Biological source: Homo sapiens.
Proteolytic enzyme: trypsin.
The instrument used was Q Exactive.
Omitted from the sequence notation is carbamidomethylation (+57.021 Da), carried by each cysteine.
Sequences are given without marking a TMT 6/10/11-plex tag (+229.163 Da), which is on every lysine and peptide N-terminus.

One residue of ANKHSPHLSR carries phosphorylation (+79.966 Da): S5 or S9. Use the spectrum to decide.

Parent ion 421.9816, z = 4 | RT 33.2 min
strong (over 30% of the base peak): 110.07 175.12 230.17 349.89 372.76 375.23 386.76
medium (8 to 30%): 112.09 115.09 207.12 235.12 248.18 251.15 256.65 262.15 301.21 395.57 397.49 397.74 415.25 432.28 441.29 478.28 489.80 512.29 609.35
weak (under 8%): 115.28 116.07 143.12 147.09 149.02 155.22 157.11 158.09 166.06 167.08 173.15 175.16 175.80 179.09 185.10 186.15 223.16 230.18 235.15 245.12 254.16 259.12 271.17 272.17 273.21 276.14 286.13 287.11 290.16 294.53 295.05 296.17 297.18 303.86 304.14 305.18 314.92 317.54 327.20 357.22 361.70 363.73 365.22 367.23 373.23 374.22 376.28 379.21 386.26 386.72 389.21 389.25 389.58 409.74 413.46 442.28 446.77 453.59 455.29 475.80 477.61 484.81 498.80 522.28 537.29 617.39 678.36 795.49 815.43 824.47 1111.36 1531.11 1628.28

A modification at S5 accounts for y2 at 262.15, y3 at 375.23 and y4 at 512.29, whereas one at S9 does not. Modified at S5: ANKHS(ph)PHLSR.

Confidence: firm, 99%
Assignments: 175.12: y1, 262.15: y2, 375.23: y3, 512.29: y4, 256.65: y4^2, 609.35: y5, 305.18: y5^2, 301.21: b1, 415.25: b2, 386.76: b3^2, 455.29: b4^2, 303.86: b4^3, 157.11: y1-H2O, 158.09: y1-NH3, 245.12: y2-NH3, 357.22: y3-H2O, 296.17: y5-H2O^2, 678.36: y6-H3PO4, 815.43: y7-H3PO4, 489.80: b5-H3PO4^2, 273.21: a1, 397.49: precursor-H3PO4^4, 207.12: int. PH-CO, 223.16: int. HL-CO, 235.12: int. PH, 251.15: int. HL, 110.07: imm. H, 112.09: imm. R-NH3, 230.17: intact tag, 397.74: precursor-H3PO4^4 M+1